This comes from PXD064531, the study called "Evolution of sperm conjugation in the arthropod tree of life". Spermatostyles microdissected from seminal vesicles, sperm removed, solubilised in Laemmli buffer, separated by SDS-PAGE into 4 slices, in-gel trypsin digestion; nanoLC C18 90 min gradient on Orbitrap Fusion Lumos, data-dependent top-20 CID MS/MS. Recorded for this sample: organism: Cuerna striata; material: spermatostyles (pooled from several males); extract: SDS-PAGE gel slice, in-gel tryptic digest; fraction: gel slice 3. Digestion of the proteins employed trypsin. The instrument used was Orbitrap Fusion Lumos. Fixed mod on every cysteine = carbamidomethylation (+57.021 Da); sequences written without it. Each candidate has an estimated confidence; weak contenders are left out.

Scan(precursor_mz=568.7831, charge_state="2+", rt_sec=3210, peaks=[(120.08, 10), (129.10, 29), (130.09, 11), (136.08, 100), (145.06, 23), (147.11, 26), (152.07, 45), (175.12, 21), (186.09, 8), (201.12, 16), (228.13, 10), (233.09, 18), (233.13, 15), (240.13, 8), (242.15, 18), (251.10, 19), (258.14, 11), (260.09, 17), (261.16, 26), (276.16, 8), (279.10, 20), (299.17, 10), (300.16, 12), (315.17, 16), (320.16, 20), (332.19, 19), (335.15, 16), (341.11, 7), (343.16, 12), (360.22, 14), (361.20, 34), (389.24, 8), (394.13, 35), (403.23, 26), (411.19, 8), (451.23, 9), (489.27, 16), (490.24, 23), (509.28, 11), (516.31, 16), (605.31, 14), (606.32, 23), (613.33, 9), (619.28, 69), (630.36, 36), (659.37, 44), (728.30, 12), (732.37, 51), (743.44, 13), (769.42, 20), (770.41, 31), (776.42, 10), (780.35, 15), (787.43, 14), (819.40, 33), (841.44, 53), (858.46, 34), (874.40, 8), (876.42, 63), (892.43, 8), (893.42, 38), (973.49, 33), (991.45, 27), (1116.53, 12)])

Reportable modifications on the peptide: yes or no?
No.

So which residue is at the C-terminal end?
Lysine, i.e. K.

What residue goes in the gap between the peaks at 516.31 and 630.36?
The two peaks differ by 114.05; this matches asparagine (N), residue mass 114.04.

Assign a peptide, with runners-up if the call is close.
YDDINLANAK 99%

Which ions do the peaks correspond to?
{"147.11": "y1", "332.19": "y3", "403.23": "y4", "516.31": "y5", "630.36": "y6", "743.44": "y7", "858.46": "y8", "973.49": "y9", "279.10": "b2", "394.13": "b3", "129.10": "y1-H2O", "130.09": "y1-NH3", "201.12": "y2-NH3", "315.17": "y3-NH3", "613.33": "y6-NH3", "841.44": "y8-NH3", "251.10": "a2", "299.17": "NLA internal", "343.16": "DIN internal", "136.08": "immonium Y"}

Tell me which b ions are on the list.
b2 and b3.

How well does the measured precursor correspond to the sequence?
m/z calculated: 568.7828. Resulting error: +0.6 ppm.

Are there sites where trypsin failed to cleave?
Count: 0.